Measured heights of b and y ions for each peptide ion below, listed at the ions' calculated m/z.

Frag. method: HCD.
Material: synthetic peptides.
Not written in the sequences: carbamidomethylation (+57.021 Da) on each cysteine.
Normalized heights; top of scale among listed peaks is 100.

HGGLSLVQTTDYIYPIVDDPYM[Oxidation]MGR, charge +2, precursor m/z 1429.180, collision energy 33
(175.119 32) y1;
(195.088 28) b2;
(232.140 10) y2;
(252.109 19) b3;
(365.193 35) b4;
(452.225 21) b5;
(565.309 44) b6;
(664.378 62) b7;
(770.332 100) y6;
(792.436 16) b8;
(885.359 18) y7;
(1109.559 26) b11;
(1272.622 16) b12;
(1309.592 27) y11;
(1385.706 17) b13;
(1472.655 16) y12;
(1548.769 15) b14

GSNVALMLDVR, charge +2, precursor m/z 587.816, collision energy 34
(145.061 4) b2;
(175.119 13) y1;
(259.104 23) b3;
(274.187 70) y2;
(317.173 1) y5++;
(358.172 9) b4;
(389.214 7) y3;
(429.209 5) b5;
(502.298 9) y4;
(542.293 2) b6;
(633.339 29) y5;
(746.423 50) y6;
(817.460 100) y7;
(916.528 14) y8;
(1030.571 2) y9

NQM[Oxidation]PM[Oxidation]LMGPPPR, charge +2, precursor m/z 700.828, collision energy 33
(175.119 68) y1;
(243.109 96) b2;
(390.144 38) b3;
(457.733 8) y8++;
(466.277 34) y4;
(506.259 39) y9++;
(523.299 71) y5;
(654.339 30) y6;
(767.423 17) y7;
(1011.511 100) y9;
(1158.547 15) y10

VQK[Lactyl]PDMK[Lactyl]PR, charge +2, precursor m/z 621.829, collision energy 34
(175.119 11) y1;
(228.134 15) b2;
(272.172 52) y2;
(408.208 5) y6++;
(428.250 17) b3;
(472.288 2) y3;
(508.266 10) y7++;
(603.328 25) y4;
(718.355 8) y5;
(815.408 100) y6;
(1015.524 32) y7